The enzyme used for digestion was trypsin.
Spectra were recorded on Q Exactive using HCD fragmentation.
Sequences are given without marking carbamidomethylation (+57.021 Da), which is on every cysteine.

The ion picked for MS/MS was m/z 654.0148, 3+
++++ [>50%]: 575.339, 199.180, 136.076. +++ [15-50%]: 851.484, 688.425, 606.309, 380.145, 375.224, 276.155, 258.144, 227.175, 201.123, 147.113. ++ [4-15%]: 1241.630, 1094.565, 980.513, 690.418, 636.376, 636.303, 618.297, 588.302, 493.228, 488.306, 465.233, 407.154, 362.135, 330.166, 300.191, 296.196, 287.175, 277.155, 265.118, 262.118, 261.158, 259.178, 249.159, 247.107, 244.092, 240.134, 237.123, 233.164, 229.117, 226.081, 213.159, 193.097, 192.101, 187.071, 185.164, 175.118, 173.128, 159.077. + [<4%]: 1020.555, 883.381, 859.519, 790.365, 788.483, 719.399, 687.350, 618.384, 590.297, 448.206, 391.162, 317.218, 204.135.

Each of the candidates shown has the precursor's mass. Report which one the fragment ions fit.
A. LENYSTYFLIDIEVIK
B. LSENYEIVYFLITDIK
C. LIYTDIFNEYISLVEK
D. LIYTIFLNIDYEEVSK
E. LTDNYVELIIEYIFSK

C
Matching b and y ions: 2 for A, 4 for B, 13 for C, 2 for D and 2 for E.

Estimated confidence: very strong, 99%
Ion assignments:
imm. Y 136.08
y(1) 147.11
IS-28 internal 173.13
LV-28 internal 185.16
a(2) 199.18
IS internal 201.12
LV internal 213.16
NE-18 internal 226.08
b(2) 227.18
DI internal 229.12
IF-28 internal 233.16
YT-28 internal 237.12
NE internal 244.09
YT-18 internal 247.11
IY-28 internal 249.16
y(2)-18 258.14
IF internal 261.16
FN internal 262.12
YT internal 265.12
y(2) 276.16
IY internal 277.16
SLV internal 300.19
TDI internal 330.17
YTD-18 internal 362.14
y(3) 375.22
YTD internal 380.15
FNE internal 391.16
NEY internal 407.15
y(4) 488.31
IYTD internal 493.23
y(5) 575.34
b(5)-18 588.30
b(5) 606.31
y(6) 688.43
b(6) 719.40
y(7) 851.48
b(8) 980.51
y(9) 1094.57
y(10) 1241.63